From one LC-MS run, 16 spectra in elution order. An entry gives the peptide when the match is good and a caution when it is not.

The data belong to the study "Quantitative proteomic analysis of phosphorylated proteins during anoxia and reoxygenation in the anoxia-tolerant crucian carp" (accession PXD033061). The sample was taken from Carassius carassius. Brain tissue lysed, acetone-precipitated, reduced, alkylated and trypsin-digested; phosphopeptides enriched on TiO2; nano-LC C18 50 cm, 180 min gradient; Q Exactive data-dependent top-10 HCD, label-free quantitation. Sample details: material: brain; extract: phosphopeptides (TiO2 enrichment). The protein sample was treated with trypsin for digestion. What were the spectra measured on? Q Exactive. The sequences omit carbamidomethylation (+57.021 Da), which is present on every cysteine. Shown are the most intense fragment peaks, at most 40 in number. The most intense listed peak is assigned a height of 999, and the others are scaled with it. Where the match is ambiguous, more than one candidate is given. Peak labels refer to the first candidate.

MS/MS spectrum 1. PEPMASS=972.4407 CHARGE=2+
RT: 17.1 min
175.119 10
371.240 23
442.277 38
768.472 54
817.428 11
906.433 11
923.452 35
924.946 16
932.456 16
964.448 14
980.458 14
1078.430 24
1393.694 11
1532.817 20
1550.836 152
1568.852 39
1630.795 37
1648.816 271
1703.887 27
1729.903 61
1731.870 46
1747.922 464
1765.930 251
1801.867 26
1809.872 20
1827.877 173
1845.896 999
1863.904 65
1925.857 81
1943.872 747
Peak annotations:
y1 +R	175.119
y3 +PV	371.240
y4 +A	442.277
y7 +PTK	768.472
y12	1393.694
y15 +PSA	1648.816
y15-H3PO4	1550.836
y15-H2O	1630.795
b11-H3PO4	1078.430
prec-H3PO4^2	923.452
prec	1943.872
Likeliest peptide: GGT[+79.9663]PSASTRNS[+79.9663]PTKAPVR (0.65) or GGT[+79.9663]PSAS[+79.9663]TRNSPTKAPVR (0.15) or GGT[+79.9663]PSAST[+79.9663]RNSPTKAPVR (0.05)
Too few site-determining ions to place the modification firmly.

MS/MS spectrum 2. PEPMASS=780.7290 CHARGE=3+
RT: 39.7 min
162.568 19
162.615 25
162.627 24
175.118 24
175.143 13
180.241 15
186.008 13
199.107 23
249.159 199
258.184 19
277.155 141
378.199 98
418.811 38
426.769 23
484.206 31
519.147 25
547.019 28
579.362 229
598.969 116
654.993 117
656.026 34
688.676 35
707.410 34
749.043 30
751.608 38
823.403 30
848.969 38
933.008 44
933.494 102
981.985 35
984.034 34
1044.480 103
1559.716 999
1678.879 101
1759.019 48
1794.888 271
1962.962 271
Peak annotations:
y1 +R	175.118
y5	579.362
y6 +Q	707.410
y16	1794.888
y18 +PA	1962.962
y18^2	981.985
y18^3	654.993
y19^3 +T	688.676
b2 +YI	277.155
b3 +T	378.199
y16-H3PO4^2	848.969
y18-H3PO4^2	933.008
a2	249.159
Likeliest peptide: YITPAPSAKTS[+79.9663]PTTHQPPPIR (0.45) or YITPAPSAKTSPTT[+79.9663]HQPPPIR (0.15) or YITPAPSAKTSPT[+79.9663]THQPPPIR (0.10) or YITPAPSAKT[+79.9663]SPTTHQPPPIR (0.10)
Too few site-determining ions to place the modification firmly.

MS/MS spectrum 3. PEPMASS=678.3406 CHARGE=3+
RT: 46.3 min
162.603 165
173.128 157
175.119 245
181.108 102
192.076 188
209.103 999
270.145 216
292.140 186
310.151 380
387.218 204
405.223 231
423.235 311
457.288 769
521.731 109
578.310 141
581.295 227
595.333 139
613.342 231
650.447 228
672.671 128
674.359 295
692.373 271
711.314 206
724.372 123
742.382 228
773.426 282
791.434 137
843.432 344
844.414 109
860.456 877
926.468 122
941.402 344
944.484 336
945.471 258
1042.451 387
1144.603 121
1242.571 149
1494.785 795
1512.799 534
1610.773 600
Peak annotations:
y1 +R	175.119
y4 +PGK	457.288
y6 +SS[+79.9663]	711.314
y8 +TE	941.402
y9 +T	1042.451
y9^2	521.731
y11 +SL	1242.571
y15	1610.773
b2 +AH	209.103
b3 +T	310.151
b4 +L	423.235
b7 +PAT	692.373
b8 +V	791.434
y6-H3PO4	613.342
y7-H3PO4	742.382
y8-H3PO4	843.432
y9-H3PO4	944.484
y11-H3PO4	1144.603
y15-H3PO4	1512.799
b3-H2O	292.140
b4-H2O	405.223
b7-H2O	674.359
b8-H2O	773.426
b8-H2O^2	387.218
b9-H2O	860.456
a2	181.108
prec-NH3^3	672.671
internal PAT	270.145
Likeliest peptide: AHTLPATVSLTTESS[+79.9663]PGKR (0.85) or AHTLPATVSLTTES[+79.9663]SPGKR (0.10)
Too few site-determining ions to place the modification firmly.
Modifications: phosphorylation on S15; Residues whose order the peaks leave open: A1-H2, P5-T7, S9-L10, T12-E13, S14-S15, P16-K18

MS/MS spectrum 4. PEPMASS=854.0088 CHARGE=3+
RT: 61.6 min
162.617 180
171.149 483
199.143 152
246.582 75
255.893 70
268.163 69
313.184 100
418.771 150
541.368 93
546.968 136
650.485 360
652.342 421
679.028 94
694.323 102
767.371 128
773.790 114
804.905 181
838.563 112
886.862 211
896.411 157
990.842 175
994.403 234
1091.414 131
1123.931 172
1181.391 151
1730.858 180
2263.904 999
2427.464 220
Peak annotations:
y5	652.342
y6 +D	767.371
y7 +E	896.411
b2 +VV	199.143
b3 +N	313.184
y8-NH3	994.403
y16-NH3^2	990.842
y19-H3PO4	2263.904
a2	171.149
Likeliest peptide: VVNYSQFNES[+79.9663]DDADEDYGREK (0.50) or VVNYS[+79.9663]QFNESDDADEDYGREK (0.35) or VVNY[+79.9663]SQFNESDDADEDYGREK (0.05)
Too few site-determining ions to place the modification firmly.

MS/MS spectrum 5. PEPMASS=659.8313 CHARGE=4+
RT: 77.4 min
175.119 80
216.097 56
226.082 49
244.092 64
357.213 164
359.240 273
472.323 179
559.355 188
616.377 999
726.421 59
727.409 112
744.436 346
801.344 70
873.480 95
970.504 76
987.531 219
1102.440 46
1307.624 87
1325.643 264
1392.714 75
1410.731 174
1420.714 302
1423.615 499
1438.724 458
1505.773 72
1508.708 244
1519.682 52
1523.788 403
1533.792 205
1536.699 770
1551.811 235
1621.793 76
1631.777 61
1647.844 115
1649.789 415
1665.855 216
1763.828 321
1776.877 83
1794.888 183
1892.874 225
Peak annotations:
y1 +R	175.119
y3 +AL	359.240
y4 +I	472.323
y5 +S	559.355
y6 +G	616.377
y7 +Q	744.436
y8 +E	873.480
b3 +KLD	357.213
b12	1423.615
b13 +L	1536.699
b14 +L	1649.789
b15 +N	1763.828
b16 +E	1892.874
y7-H2O	726.421
y7-NH3	727.409
b12-H3PO4	1325.643
b13-H3PO4	1438.724
b13-NH3	1519.682
b14-H3PO4	1551.811
b14-H2O	1631.777
b15-H3PO4	1665.855
b16-H3PO4	1794.888
a13	1508.708
a14	1621.793
internal EN-CO	216.097
internal EN-H2O	226.082
internal EN	244.092
Likeliest peptide: KLDPTQS[+79.9663]SSRENLLNEQGSIALR (0.35) or KLDPTQSS[+79.9663]SRENLLNEQGSIALR (0.20) or KLDPT[+79.9663]QSSSRENLLNEQGSIALR (0.20) or KLDPTQSSS[+79.9663]RENLLNEQGSIALR (0.20)
Too few site-determining ions to place the modification firmly.

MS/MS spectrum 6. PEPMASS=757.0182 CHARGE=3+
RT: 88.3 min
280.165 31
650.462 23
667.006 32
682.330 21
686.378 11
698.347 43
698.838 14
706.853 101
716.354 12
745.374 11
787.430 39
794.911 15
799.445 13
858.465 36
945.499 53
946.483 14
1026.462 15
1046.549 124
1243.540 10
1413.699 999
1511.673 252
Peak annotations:
y6	686.378
y7 +T	787.430
y8 +A	858.465
y9 +S	945.499
y10 +T	1046.549
y14^2	745.374
y15^2 +V	794.911
b7-H3PO4	682.330
b10-H3PO4	1026.462
Likeliest peptide: DGS[+79.9663]PLMVTENVTSATTTHVTK (0.90)
Modifications: phosphorylation on S3; Residues whose order the peaks leave open: D1-M6, T8-V11, T16-K21

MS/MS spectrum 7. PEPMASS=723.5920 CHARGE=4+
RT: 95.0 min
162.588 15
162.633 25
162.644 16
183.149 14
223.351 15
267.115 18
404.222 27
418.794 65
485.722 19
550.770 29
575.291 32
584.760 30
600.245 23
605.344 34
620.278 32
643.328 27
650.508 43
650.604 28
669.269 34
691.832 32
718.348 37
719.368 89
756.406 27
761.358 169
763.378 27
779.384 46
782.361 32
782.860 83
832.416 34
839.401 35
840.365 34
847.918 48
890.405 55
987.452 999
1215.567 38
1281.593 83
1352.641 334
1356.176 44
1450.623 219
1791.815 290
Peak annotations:
y4	575.291
y6 +GE	761.358
y7 +E	890.405
y8 +P	987.452
y9^2 +L	550.770
y10 +D	1215.567
b12	1450.623
b13^2 +I	782.361
b15 +LD	1791.815
y8-NH3^2	485.722
b11-H3PO4	1281.593
b12-H3PO4	1352.641
a2	183.149
Likeliest peptide: IPM[+15.9949]NKS[+79.9663]HNDFVAILDLPEGEHQYK (0.90)
Modifications: oxidation on M3 and phosphorylation on S6; Residues whose order the peaks leave open: I1-A12, G19-E20, H21-K24

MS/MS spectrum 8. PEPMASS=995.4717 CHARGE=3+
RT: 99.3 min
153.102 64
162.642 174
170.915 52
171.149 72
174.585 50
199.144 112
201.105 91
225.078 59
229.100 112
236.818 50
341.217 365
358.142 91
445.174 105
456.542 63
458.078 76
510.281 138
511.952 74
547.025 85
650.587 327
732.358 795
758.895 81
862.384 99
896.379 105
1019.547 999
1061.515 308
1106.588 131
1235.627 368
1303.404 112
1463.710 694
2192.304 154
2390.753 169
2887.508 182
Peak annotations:
y3 +PPK	341.217
y9	1019.547
y9^2	510.281
y10 +S	1106.588
y11 +E	1235.627
y13 +PM	1463.710
y13^2	732.358
b2 +VV	199.144
b7	862.384
b9 +KA	1061.515
a2	171.149
internal PM-CO	201.105
internal PM	229.100
internal PME	358.142
internal PMES	445.174
Likeliest peptide: VVEEFEEKAPS[+79.9663]PVPMESPPNIQEPPK (0.90)
Modifications: phosphorylation on S11; Residues whose order the peaks leave open: E3-E7, K8-A9, P10-V13, P14-M15, P18-E23, P24-K26

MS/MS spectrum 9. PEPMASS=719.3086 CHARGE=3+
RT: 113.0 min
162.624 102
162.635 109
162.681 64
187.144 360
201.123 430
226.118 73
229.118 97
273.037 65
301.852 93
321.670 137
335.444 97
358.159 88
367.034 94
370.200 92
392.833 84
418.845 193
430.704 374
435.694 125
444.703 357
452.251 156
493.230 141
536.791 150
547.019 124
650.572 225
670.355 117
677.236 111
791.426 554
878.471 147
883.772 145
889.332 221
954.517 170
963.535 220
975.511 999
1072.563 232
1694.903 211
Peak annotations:
y4	452.251
y7 +PEI	791.426
y8 +S	878.471
y9 +P	975.511
y10 +P	1072.563
y10^2	536.791
b8-H3PO4	889.332
Likeliest peptide: SMS[+79.9663]PHSIS[+79.9663]PPPSPEIFASK (0.40) or S[+79.9663]MSPHSIS[+79.9663]PPPSPEIFASK (0.25) or S[+79.9663]MS[+79.9663]PHSISPPPSPEIFASK (0.10) or SMS[+79.9663]PHS[+79.9663]ISPPPSPEIFASK (0.05)
Too few site-determining ions to place the modification firmly.

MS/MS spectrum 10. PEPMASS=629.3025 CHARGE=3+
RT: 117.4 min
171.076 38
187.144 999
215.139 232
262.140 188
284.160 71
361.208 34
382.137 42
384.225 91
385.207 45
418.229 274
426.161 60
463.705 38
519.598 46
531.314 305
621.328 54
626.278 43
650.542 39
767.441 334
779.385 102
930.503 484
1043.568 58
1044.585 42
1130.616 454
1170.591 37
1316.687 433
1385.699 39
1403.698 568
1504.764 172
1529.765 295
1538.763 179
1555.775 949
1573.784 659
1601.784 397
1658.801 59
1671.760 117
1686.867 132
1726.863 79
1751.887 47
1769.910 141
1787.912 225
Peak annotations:
y2 +DK	262.140
y3 +V	361.208
y4 +G	418.229
y5 +L	531.314
y7 +HV	767.441
y7^2	384.225
y8 +Y	930.503
y10 +SL	1130.616
y12 +GE	1316.687
y14 +TS	1504.764
y15 +S[+79.9663]	1671.760
b2 +TL	215.139
b3 +S[+79.9663]	382.137
y11-H2O^2	621.328
y13-H2O	1385.699
y15-H3PO4	1573.784
y16-H3PO4	1686.867
b3-H3PO4	284.160
b4-H3PO4	385.207
a2	187.144
Likeliest peptide: TLS[+79.9663]TSGESLYHVLGVDK (0.95)
Modifications: phosphorylation on S3; Residues whose order the peaks leave open: T1-L2, T4-S5, G6-E7, S8-L9, H11-V12, D16-K17

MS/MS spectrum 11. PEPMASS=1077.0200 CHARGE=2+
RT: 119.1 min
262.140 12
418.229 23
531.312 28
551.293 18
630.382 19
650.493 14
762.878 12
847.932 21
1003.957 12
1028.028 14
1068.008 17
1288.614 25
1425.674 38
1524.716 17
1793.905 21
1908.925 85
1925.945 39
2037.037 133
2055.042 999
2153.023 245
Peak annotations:
y2 +DK	262.140
y4 +GV	418.229
y5 +L	531.312
y6 +V	630.382
b18^2	1003.957
b5-H3PO4	551.293
b12-H3PO4	1288.614
b13-H3PO4	1425.674
b14-H3PO4^2	762.878
b16-H3PO4^2	847.932
b17-H3PO4	1793.905
b18-H3PO4	1908.925
prec-H3PO4^2	1028.028
prec-H2O^2	1068.008
prec	2153.023
Likeliest peptide: [-17.0265]-QRTLS[+79.9663]TSGESLYHVLGVDK (0.35) or [-17.0265]-QRT[+79.9663]LSTSGESLYHVLGVDK (0.15) or [-17.0265]-QRTLSTSGES[+79.9663]LYHVLGVDK (0.15) or [-17.0265]-QRTLSTS[+79.9663]GESLYHVLGVDK (0.15)
Too few site-determining ions to place the modification firmly.

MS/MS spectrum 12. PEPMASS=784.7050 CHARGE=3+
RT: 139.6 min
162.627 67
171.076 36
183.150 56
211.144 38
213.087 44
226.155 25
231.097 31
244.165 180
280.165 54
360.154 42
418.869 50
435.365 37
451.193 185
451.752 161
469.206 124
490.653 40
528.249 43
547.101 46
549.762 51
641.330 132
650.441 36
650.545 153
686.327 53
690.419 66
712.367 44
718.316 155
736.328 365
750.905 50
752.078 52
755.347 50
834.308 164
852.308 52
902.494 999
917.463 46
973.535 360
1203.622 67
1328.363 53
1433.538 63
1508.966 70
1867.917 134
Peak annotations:
y2 +PK	244.165
y6	690.419
y8 +PD	902.494
y8^2	451.752
y9 +A	973.535
y11 +TE	1203.622
y14^2 +PLS	750.905
b9	852.308
y2-H2O	226.155
b6-H3PO4	469.206
b9-H2O	834.308
internal PL-CO	183.150
internal PL	211.144
internal PD	213.087
internal TE	231.097
internal PDF	360.154
Likeliest peptide: SGPSS[+79.9663]APSTPLSTEAPDFLSVPK (0.35) or S[+79.9663]GPSSAPSTPLSTEAPDFLSVPK (0.25) or SGPS[+79.9663]SAPSTPLSTEAPDFLSVPK (0.20) or SGPSSAPS[+79.9663]TPLSTEAPDFLSVPK (0.05)
Too few site-determining ions to place the modification firmly.

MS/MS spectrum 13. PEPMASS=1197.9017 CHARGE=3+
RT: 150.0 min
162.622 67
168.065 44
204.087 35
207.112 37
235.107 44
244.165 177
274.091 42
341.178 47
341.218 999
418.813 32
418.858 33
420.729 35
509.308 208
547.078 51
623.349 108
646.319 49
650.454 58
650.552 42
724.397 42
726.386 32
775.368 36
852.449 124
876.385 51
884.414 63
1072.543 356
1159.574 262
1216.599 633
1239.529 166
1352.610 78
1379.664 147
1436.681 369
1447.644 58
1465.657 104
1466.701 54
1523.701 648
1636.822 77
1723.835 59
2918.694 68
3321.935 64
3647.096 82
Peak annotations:
y2 +PK	244.165
y3 +P	341.218
y5 +PA	509.308
y6 +N	623.349
y7 +T	724.397
y8 +Q	852.449
y10 +GY	1072.543
y11 +S	1159.574
y12 +G	1216.599
y13 +Y	1379.664
y14 +G	1436.681
y15 +S	1523.701
y17 +SI	1723.835
b2 +AY	235.107
b7	646.319
b12	1239.529
b13 +L	1352.610
a2	207.112
Likeliest peptide: AYLGPGSTS[+79.9663]PVELITNSTSISGYGSGYQTNPAPPK (0.90) or AYLGPGST[+79.9663]SPVELITNSTSISGYGSGYQTNPAPPK (0.10)
Too few site-determining ions to place the modification firmly.
Modifications: phosphorylation on S9; Residues whose order the peaks leave open: A1-Y2, L3-S7, T8-E12, I14-T18, S19-I20, G26-Y27, P31-A32, P34-K35

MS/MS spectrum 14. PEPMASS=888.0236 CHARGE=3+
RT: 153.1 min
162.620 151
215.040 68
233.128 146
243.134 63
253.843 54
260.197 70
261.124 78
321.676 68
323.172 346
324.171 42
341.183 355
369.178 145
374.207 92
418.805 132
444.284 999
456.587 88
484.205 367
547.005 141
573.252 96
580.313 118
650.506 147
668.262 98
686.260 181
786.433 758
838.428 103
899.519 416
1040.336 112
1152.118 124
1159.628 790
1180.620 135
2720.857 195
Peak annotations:
y2 +IK	260.197
y4 +PS	444.284
y7 +ENV	786.433
y8 +I	899.519
y10 +PY	1159.628
y10^2	580.313
b4	369.178
b5 +D	484.205
b7 +SD	686.260
b7-H2O	668.262
a4	341.183
internal PY-CO	233.128
internal IE	243.134
internal PY	261.124
internal PYI	374.207
Likeliest peptide: [-17.0265]-QGSIDSDMEDS[+79.9663]DCPYIENVPSIK (0.85)
Modifications: cyclisation to pyroglutamate on the N-terminus and phosphorylation on S11; Residues whose order the peaks leave open: Q1-I4, S6-D7, M8-C13, P14-Y15, E17-V19, P20-S21, I22-K23

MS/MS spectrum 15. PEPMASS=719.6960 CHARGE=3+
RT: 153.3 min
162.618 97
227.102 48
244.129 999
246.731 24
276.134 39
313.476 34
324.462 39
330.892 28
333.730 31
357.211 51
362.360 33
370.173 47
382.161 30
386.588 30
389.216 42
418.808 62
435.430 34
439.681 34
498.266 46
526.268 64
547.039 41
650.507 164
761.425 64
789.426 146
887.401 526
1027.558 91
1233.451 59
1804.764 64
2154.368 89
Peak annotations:
y2 +PQ	244.129
y3 +I	357.211
b7	887.401
y2-NH3	227.102
b7-H3PO4	789.426
internal FQ	276.134
internal PSGQ	370.173
internal LFQ	389.216
Likeliest peptide: S[+79.9663]RSVTYLPSGQGVLFQIPQ (0.25) or SRS[+79.9663]VTYLPSGQGVLFQIPQ (0.20) or SRSVT[+79.9663]YLPSGQGVLFQIPQ (0.15)
Too few site-determining ions to place the modification firmly.

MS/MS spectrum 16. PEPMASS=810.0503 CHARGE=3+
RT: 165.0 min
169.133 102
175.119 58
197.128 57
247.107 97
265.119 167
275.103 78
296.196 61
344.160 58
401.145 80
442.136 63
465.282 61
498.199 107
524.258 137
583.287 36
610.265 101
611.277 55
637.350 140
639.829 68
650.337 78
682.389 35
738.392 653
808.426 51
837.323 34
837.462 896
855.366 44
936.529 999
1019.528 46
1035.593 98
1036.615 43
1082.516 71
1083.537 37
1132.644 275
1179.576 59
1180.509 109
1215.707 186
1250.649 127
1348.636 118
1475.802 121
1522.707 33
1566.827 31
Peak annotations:
y1 +R	175.119
y3 +WY	524.258
y4 +L	637.350
y5 +T	738.392
y6 +V	837.462
y7 +V	936.529
y8 +V	1035.593
y9 +P	1132.644
b7	855.366
y12-H3PO4	1475.802
y17-H3PO4^2	1019.528
b2-H2O	275.103
a2	265.119
internal PV-CO	169.133
internal PV	197.128
internal PVV	296.196
internal PYT[+79.9663]	442.136
Likeliest peptide: EYGS[+79.9663]PLKPYT[+79.9663]PVVVTLWYR (0.98)
Modifications: phosphorylation on S4 and phosphorylation on T10; Residues whose order the peaks leave open: E1-K7, P8-T10, W17-Y18